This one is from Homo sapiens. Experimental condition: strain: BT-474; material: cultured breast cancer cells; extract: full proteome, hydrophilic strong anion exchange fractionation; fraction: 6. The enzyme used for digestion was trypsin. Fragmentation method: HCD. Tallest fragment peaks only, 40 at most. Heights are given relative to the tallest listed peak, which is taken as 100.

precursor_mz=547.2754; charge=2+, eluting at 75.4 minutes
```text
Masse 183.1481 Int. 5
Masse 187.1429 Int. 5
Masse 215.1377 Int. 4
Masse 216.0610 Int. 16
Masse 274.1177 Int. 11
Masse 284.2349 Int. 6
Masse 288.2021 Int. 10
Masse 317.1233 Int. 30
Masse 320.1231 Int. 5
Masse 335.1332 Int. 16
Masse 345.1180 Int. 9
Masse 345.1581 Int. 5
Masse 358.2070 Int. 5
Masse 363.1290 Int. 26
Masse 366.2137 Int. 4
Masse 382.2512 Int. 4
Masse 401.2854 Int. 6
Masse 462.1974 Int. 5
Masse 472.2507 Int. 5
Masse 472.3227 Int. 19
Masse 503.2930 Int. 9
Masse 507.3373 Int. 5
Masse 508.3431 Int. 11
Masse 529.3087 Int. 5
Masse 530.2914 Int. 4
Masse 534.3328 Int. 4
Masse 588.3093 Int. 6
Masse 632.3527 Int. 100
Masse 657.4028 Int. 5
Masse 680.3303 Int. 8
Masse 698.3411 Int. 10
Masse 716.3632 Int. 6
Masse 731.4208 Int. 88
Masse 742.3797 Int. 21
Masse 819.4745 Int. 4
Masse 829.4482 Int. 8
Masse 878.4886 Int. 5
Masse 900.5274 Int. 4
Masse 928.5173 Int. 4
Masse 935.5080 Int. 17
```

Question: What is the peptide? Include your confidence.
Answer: {"(carb)-DGFVC(cam)ALLR": "very strong"}

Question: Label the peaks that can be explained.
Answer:
- 288.2021: y2
- 401.2854: y3
- 472.3227: y4
- 632.3527: y5
- 731.4208: y6
- 366.2137: y6++
- 878.4886: y7
- 935.5080: y8
- 216.0610: b2
- 363.1290: b3
- 462.1974: b4
- 345.1180: b3-H2O
- 335.1332: a3
- 345.1581: internal-C(cam)AL

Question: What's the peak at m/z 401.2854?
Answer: m/z 401.2854 is due to y3, that is, the last 3 residues (LLR), charge 1+.

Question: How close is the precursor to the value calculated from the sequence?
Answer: The calculated m/z comes out at 547.2766, for an error of -2.2 ppm.